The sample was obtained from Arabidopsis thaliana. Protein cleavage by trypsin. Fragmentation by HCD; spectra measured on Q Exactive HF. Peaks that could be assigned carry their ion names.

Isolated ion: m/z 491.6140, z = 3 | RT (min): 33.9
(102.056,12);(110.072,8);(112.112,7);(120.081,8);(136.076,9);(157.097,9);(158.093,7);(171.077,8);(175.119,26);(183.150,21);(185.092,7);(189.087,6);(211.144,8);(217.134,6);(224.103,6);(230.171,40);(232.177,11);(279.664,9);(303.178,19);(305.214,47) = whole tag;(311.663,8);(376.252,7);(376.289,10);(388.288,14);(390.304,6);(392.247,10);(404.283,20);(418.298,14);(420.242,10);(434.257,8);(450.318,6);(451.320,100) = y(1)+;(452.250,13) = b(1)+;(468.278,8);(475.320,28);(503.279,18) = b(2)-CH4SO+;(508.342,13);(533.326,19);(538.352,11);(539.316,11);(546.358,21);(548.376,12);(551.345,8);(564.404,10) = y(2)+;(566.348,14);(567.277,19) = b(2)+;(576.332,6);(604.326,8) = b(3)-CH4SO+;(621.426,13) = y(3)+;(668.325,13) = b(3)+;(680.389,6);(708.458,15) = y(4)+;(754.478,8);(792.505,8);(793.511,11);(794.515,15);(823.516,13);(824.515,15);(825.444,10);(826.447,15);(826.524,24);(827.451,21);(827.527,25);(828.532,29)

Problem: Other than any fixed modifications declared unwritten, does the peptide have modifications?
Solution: Reportable modification: yes; a TMTpro tag on the N-terminus, oxidation on M1 and a TMTpro tag on K8.

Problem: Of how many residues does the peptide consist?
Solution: It contains 8 residues.

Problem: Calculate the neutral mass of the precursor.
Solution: Applying (m/z − 1.00728) × 3 yields 1471.820 Da.

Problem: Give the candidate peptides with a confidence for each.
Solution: [TMTpro]-M[Oxidation]DTPSGIK[TMTpro]
Confidence: 0.99

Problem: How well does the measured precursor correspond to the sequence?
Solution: Calculated m/z 491.6140 implies an error of 0.0 ppm.

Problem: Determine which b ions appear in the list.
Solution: b1, b2 and b3.